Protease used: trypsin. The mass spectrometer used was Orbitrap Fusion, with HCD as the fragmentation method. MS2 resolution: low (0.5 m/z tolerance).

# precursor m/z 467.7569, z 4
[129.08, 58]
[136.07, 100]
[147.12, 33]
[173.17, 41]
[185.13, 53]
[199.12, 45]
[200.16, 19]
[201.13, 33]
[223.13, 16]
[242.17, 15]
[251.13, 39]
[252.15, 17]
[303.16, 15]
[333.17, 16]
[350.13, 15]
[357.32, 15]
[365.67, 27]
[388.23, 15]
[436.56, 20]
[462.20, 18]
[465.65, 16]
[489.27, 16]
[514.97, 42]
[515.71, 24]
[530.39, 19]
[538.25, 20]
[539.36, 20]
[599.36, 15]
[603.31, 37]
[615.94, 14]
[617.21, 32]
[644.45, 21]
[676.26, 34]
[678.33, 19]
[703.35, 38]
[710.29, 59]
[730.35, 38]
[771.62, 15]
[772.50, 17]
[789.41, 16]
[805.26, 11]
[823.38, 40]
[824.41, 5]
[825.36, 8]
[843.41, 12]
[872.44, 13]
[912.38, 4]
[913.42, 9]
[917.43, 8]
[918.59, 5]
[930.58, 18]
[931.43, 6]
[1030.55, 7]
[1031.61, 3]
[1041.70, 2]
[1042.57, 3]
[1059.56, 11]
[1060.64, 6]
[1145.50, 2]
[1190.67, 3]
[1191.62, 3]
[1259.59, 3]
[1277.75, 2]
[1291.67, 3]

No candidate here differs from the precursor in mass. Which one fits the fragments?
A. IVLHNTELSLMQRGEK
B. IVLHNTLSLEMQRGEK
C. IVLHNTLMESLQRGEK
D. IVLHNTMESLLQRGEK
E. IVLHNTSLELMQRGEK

D

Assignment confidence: 0.99
Interpreted peaks: y1 = 147.12, y3 = 333.17, y4 = 489.27, y5 = 617.21, y6 = 730.35, y6++ = 365.67, y7 = 843.41, y8 = 930.58, y8++ = 465.65, y9 = 1059.56, y9++ = 530.39, y10 = 1190.67, y11 = 1291.67, y12++ = 703.35, y13+++ = 514.97, b6 = 678.33, y1-H2O = 129.08, y5-H2O = 599.36, y7-H2O = 825.36, y8-H2O = 912.38, y8-NH3 = 913.42, y9-NH3 = 1042.57, a2 = 185.13, y8 13C = 931.43, y9 13C = 1060.64